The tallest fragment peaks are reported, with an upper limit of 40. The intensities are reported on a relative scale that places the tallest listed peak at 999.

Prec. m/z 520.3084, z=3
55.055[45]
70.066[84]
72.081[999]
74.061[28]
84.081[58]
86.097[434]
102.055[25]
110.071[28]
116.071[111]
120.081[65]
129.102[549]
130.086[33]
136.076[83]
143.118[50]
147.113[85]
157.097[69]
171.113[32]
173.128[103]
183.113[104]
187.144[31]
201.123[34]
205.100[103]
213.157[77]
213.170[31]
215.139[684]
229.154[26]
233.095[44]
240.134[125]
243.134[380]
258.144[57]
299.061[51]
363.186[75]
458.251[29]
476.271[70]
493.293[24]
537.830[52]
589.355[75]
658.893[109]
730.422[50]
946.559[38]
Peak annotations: 147.113 -> y_1; 74.061 -> y_1²⁺; 363.186 -> y_3; 476.271 -> y_4; 589.355 -> y_5; 946.559 -> y_8; 537.830 -> y_9²⁺; 658.893 -> y_11²⁺; 730.422 -> y_12²⁺; 243.134 -> b_2; 129.102 -> y_1-H2O; 130.086 -> y_1-NH3; 258.144 -> y_2-H2O; 215.139 -> a_2; 173.128 -> LS-CO internal; 183.113 -> LS-H2O internal; 201.123 -> LS internal; 70.066 -> P immonium; 72.081 -> V immonium; 84.081 -> K-NH3 immonium; 86.097 -> L/I immonium; 102.055 -> E immonium; 120.081 -> F immonium
Leading candidate: VE(+14.02)LEKPFILLSEK (highly likely)
Mods: methylation on E2
Calculated monoisotopic mass: 1557.9018 Da
Share of listed intensity explained: 81%
Bond coverage: 8 of 12
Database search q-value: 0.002
Protein match: Hsp60-like protein (CNAG_03891, J9VJ21)
Taxon: Cryptococcus neoformans

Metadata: Taxon: Cryptococcus neoformans VNI. Experimental condition: strain: clinical isolate 2807 (VNI); material: cytoplasmic protein extract of yeast cells; medium: minimal medium. Proteolytic enzyme: trypsin. The mass spectrometer was Q Exactive HF.